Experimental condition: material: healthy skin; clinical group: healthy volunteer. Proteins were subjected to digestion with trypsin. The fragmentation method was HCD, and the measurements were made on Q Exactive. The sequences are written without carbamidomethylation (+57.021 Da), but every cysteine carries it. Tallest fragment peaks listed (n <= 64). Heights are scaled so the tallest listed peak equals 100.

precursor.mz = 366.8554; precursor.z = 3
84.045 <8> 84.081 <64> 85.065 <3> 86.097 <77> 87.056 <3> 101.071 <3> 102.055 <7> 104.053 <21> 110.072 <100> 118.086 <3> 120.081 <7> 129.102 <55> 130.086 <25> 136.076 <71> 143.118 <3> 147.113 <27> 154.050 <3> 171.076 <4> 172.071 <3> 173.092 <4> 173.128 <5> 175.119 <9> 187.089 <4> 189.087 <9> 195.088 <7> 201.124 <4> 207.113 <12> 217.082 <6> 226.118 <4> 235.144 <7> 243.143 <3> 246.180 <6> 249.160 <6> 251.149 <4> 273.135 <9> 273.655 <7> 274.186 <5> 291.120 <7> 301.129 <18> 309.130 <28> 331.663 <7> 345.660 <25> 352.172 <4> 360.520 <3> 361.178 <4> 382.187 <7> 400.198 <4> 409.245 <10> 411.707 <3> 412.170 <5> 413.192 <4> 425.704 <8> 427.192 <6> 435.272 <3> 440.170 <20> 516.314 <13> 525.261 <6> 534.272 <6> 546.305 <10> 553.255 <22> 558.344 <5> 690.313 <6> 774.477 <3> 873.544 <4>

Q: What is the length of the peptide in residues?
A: 9 residues long.

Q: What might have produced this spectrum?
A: HGNMLHYVK - high, 99%

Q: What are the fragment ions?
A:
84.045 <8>[unassigned] 84.081 <64>[immonium K-NH3] 85.065 <3>[unassigned] 86.097 <77>[immonium L/I] 87.056 <3>[immonium N] 101.071 <3>[unassigned] 102.055 <7>[unassigned] 104.053 <21>[immonium M] 110.072 <100>[immonium H] 118.086 <3>[unassigned] 120.081 <7>[unassigned] 129.102 <55>[y1-H2O] 130.086 <25>[y1-NH3] 136.076 <71>[immonium Y] 143.118 <3>[unassigned] 147.113 <27>[y1] 154.050 <3>[unassigned] 171.076 <4>[unassigned] 172.071 <3>[int(GN)] 173.092 <4>[unassigned] 173.128 <5>[unassigned] 175.119 <9>[unassigned] 187.089 <4>[unassigned] 189.087 <9>[unassigned] 195.088 <7>[b2] 201.124 <4>[unassigned] 207.113 <12>[unassigned] 217.082 <6>[unassigned] 226.118 <4>[unassigned] 235.144 <7>[unassigned] 243.143 <3>[unassigned] 246.180 <6>[y2] 249.160 <6>[unassigned] 251.149 <4>[int(LH)] 273.135 <9>[int(HY-CO)] 273.655 <7>[y4²⁺] 274.186 <5>[unassigned] 291.120 <7>[b3-H2O] 301.129 <18>[int(HY)] 309.130 <28>[b3] 331.663 <7>[unassigned] 345.660 <25>[b6²⁺] 352.172 <4>[unassigned] 360.520 <3>[unassigned] 361.178 <4>[p-NH3³⁺] 382.187 <7>[int(MLH)] 400.198 <4>[int(HYV)] 409.245 <10>[y3] 411.707 <3>[unassigned] 412.170 <5>[unassigned] 413.192 <4>[unassigned] 425.704 <8>[unassigned] 427.192 <6>[b7²⁺] 435.272 <3>[unassigned] 440.170 <20>[b4] 516.314 <13>[unassigned] 525.261 <6>[a5] 534.272 <6>[unassigned] 546.305 <10>[y4] 553.255 <22>[b5] 558.344 <5>[unassigned] 690.313 <6>[b6] 774.477 <3>[unassigned] 873.544 <4>[unassigned]

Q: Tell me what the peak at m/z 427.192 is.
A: The peak at m/z 427.192 is the ion b7²⁺, which here means the first 7 residues (HGNMLHY), charge 2+.

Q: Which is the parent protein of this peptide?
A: Coatomer subunit alpha (COPA, P53621), residues 329 to 337.